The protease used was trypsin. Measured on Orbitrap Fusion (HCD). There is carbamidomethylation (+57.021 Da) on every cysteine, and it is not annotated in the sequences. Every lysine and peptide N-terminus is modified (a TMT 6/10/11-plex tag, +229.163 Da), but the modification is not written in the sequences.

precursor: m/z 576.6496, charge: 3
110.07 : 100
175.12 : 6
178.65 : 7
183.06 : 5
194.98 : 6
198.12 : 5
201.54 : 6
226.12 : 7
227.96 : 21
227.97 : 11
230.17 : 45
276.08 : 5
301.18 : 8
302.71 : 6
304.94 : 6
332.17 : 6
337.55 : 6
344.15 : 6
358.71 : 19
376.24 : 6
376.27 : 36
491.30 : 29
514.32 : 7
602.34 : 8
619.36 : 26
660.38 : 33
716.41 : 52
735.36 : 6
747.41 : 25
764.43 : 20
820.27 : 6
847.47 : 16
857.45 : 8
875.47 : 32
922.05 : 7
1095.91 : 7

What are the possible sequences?
  LTSESQHPQDK, probability 0.99

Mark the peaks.
H immonium 110.07; int PQ-CO 198.12; int PQ 226.12; tag ion 230.17; y3-H2O^2 301.18; y4^2 358.71; y1 376.27; y2 491.30; y3-NH3 602.34; y3 619.36; b4 660.38; y4 716.41; b5 747.41; a6 847.47; b6-H2O 857.45; b6 875.47

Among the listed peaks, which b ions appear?
b4, b5 and b6.

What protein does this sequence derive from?
Apolipophorins (apolpp, Q9V496), residues 1401 to 1411.

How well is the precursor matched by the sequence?
The theoretical m/z is 576.6491, which gives an error of +0.8 ppm.